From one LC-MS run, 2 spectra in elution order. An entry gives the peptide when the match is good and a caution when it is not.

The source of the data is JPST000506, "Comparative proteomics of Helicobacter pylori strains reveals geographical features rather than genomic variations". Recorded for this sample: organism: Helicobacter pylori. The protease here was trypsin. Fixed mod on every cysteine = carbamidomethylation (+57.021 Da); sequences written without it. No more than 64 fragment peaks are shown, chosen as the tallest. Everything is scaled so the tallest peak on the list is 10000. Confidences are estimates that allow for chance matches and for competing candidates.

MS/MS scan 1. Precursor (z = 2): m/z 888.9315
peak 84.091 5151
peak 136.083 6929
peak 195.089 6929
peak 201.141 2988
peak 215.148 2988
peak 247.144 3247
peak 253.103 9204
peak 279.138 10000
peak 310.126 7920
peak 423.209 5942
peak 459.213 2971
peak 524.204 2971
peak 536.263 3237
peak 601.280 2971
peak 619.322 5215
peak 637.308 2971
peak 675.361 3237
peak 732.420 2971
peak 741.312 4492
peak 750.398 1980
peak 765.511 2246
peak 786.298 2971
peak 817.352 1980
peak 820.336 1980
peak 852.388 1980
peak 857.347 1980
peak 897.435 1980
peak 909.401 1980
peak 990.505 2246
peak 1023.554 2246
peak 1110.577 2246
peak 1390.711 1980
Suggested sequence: DHGLLTIVDNTFATPY, 90%
Modifications: none | Theoretical neutral mass: 1775.8730 Da | Matched intensity: 33% | Order taken from the database: D1-G3, V8-T14, P15-Y16
Assignments:
279.138 y2
310.126 b3
423.209 b4
536.263 b5
637.308 b6
750.398 b7
619.322 b6-H2O
732.420 b7-H2O

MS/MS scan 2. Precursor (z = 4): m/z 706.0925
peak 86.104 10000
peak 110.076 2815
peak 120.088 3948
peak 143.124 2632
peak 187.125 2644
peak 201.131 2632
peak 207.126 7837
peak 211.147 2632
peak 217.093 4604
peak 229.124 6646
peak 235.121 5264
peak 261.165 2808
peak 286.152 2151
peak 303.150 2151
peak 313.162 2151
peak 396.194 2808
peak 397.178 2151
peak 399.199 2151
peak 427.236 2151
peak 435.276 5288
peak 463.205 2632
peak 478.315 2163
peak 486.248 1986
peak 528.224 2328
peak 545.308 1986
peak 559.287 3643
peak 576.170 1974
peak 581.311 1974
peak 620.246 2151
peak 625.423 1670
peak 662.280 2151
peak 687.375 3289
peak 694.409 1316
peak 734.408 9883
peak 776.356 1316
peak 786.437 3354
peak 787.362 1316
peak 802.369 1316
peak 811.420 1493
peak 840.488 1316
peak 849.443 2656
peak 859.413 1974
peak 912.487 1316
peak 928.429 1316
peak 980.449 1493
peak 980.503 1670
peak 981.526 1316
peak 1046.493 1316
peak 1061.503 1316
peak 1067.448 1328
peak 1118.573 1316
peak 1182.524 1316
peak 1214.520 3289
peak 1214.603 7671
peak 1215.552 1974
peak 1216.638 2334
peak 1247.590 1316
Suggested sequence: LDESFDLVITDINMPHMDGLEFLR isolated at M+1, 70% or LDESFDLVITDIN[+0.9840]MPHMDGLEFLR, 20%
The 1 Da shift has two readings: isotope or deamidation.
Source protein: Transcriptional regulatory protein FlgR (flgR, O25408)
Assignments for the first candidate:
435.276 y3
734.408 y6
849.443 y7
980.503 y8
559.287 y9²⁺
1214.603 y10
229.124 b2
802.369 b7-H2O
201.131 a2